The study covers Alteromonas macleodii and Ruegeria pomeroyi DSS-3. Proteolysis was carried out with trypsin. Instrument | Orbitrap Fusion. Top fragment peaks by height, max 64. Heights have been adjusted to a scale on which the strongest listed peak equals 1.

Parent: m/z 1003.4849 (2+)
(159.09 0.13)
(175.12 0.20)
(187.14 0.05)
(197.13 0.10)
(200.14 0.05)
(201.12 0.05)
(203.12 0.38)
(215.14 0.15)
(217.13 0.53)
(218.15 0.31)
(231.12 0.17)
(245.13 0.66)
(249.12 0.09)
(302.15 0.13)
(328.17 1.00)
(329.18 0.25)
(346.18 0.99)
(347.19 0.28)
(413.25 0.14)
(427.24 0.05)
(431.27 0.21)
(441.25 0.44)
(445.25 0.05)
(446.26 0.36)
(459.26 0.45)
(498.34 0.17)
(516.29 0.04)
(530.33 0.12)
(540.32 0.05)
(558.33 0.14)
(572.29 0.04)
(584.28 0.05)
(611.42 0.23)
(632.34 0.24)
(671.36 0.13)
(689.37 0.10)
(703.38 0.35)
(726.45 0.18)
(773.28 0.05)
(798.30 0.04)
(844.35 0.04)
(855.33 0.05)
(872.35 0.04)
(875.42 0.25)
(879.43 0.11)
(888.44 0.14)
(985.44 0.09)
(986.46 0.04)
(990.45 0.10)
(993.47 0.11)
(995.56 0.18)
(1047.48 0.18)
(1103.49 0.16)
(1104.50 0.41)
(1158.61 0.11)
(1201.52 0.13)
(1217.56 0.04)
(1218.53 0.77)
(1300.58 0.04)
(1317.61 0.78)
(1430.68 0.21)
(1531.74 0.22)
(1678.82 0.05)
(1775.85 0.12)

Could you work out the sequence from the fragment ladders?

In neutral form, the 2+ precursor at m/z 1003.4849 has a mass of 2004.955 Da.

y ions, from the C-terminus, starting at water plus a proton (19.018):
y2 218.15: +199.13 = a gap consistent with A + K
y3 347.19: +129.04 = E
y4 446.26: +99.07 = V
y5 632.34: +186.08 = W
y6 703.38: +71.04 = A
y8 875.42: +172.04 = a gap consistent with D + G
y9 990.45: +115.03 = a mass that would fit D
y10 1047.48: +57.03 = G
y11 1104.50: +57.02 = G
y12 1218.53: +114.03 = N
y13 1317.61: +99.08 = V
y14 1430.68: +113.07 = L/I
y15 1531.74: +101.06 = T
y16 1678.82: +147.08 = F
What is left from the last y ion to MH+: 327.14 = an unresolved gap

The b ladder begins at 1.007 (a proton) and is read from the N-terminus:
b2 231.12: +230.11 = a gap consistent with M + V
b3 328.17: +97.05 = P
b? 689.37: +361.20 = an unresolved gap

From these steps alone: <gap 230.11>PFTLVNGG<gap 115.03><gap 172.04>AWVE<gap 199.13>. Leu and Ile weigh the same, so both are written L.

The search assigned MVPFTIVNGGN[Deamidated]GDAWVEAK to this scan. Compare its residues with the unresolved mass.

230.11 = MV (calculated 230.109)
115.03 = N[Deamidated] (calculated 115.027)
172.04 = GD (calculated 172.048)
199.13 = AK (calculated 199.132)
Calculated mass 2004.962 Da; observed 2004.955 Da.

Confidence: almost certain
Fragment annotation:
y2+: 218.15
y3+: 347.19
y4+: 446.26
y5+: 632.34
y6+: 703.38
y8+: 875.42
y9+: 990.45
y10+: 1047.48
y11+: 1104.50
y12+: 1218.53
y13+: 1317.61
y14+: 1430.68
y15+: 1531.74
y16+: 1678.82
y17+: 1775.85
y17++: 888.44
b2+: 231.12
b3+: 328.17
b6+: 689.37
y2-H2O+: 200.14
y2-NH3+: 201.12
y3-H2O+: 329.18
y12-NH3+: 1201.52
y13-NH3+: 1300.58
y17-H2O++: 879.43
b6-H2O+: 671.36
a2+: 203.12
internal TI-CO: 187.14
internal VP: 197.13
internal TI: 215.14
internal PF-CO: 217.13
internal PF: 245.13
internal FT: 249.12
internal PFT: 346.18
internal PFTI: 459.26
internal PFTIV: 558.33
W immonium: 159.09